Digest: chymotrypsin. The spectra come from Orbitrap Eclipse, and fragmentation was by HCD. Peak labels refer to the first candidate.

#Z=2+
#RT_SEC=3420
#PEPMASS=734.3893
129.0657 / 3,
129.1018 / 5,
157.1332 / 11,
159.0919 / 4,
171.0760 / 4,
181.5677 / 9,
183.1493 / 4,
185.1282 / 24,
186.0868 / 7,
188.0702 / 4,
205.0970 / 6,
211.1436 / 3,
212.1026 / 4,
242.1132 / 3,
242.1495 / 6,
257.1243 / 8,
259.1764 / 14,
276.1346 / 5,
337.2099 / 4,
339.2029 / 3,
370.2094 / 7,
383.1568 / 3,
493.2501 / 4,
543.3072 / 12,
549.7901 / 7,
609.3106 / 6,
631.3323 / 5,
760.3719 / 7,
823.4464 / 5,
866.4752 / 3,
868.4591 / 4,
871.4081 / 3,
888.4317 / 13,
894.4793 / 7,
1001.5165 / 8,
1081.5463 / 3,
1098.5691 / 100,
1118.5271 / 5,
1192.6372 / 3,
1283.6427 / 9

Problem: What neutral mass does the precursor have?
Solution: Multiplying (m/z − 1.00728) by 2 gives a neutral mass of 1466.764 Da.

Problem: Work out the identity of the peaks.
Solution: 129.07 -> AG internal, 157.13 -> a2, 159.09 -> imm W, 183.15 -> PL-CO internal, 185.13 -> b2, 186.09 -> GQ internal, 205.10 -> y1, 211.14 -> PL internal, 242.15 -> b3, 257.12 -> AGQ internal, 276.13 -> y2, 339.20 -> QPL internal, 370.21 -> b4, 549.79 -> y9^2, 631.33 -> y5, 760.37 -> y6, 871.41 -> y7-NH3, 888.43 -> y7, 1001.52 -> y8, 1081.55 -> y9-NH3, 1098.57 -> y9, 1192.64 -> b11, 1283.64 -> y11

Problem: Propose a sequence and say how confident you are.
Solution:
* LAGQPLQERAQAW [almost certain]

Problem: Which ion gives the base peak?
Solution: m/z 1098.5691 is identified as y9, representing the last 9 residues (PLQERAQAW), charge 1+.

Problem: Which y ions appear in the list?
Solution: y1, y2, y5, y6, y7, y8, y9 and y11.

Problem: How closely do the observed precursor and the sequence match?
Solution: Referenced to the computed m/z of 734.3888, the error is +0.7 ppm.

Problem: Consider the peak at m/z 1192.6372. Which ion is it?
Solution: That's b11 at m/z 1192.6372, in other words the first 11 residues (LAGQPLQERAQ), charge 1+.